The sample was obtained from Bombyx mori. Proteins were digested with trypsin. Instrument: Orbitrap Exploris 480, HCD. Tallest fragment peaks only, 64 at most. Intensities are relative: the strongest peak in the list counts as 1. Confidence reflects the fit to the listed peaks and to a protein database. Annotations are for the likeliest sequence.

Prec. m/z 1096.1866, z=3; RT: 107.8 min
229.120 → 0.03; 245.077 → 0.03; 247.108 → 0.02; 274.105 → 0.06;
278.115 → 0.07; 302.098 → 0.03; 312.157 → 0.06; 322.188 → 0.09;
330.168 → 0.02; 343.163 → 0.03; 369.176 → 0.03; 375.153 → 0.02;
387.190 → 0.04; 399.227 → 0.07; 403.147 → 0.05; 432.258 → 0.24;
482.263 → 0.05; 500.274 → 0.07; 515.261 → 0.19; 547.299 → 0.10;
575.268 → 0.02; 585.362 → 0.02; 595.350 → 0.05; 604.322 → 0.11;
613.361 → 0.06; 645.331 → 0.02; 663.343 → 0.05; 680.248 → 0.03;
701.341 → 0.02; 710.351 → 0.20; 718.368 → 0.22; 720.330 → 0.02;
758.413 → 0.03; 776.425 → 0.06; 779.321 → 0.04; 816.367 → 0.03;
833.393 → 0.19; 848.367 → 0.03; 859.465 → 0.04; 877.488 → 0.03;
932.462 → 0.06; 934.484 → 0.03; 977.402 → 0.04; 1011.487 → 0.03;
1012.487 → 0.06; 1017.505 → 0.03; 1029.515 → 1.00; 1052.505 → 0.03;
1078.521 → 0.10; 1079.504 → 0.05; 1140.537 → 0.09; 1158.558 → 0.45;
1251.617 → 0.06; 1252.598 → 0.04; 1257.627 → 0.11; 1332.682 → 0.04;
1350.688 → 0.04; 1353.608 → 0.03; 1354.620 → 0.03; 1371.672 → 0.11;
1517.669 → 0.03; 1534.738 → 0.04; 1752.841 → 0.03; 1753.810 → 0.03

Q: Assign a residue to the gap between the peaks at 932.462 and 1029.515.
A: The spacing comes out at 97.053. That corresponds to proline (P), residue mass 97.053.

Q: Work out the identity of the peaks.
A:
mz,ion
322.19,y2 +FR
547.30,y5 +PGA
604.32,y6 +G
718.37,y7 +N
833.39,y8 +D
932.46,y9 +V
1029.52,y10 +P
515.26,y10++
1158.56,y11 +E
1257.63,y12 +V
1371.67,y13 +N
1534.74,y14 +Y
399.23,b4
500.27,b5 +T
613.36,b6 +L
776.43,b7 +Y
934.48,b9 +TG
1251.62,b12 +TTD
1350.69,b13 +V
701.34,y7-NH3
816.37,y8-NH3
1012.49,y10-NH3
482.26,b5-H2O
595.35,b6-H2O
758.41,b7-H2O
859.47,b8-H2O
1332.68,b13-H2O
585.36,a6
229.12,int(LD)
245.08,int(DE)
274.11,int(TGD)
278.12,int(YN)
302.10,int(GDE)
312.16,int(PVD)
330.17,int(LDT)
343.16,int(NVE)
375.15,int(GTTD)
387.19,int(GLDT)
403.15,int(TGDE)

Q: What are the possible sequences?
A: LGLDTLYTGTTDVTGDEYNVEPVDNGPGAFR - 99%

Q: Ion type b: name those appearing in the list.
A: b4, b5, b6, b7, b9, b12 and b13.

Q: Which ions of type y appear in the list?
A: y2, y5, y6, y7, y8, y9, y10, y11, y12, y13 and y14.

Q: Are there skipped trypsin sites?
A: No.

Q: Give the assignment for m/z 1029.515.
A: The ion y10 accounts for m/z 1029.515: the last 10 residues (PVDNGPGAFR), charge 1+.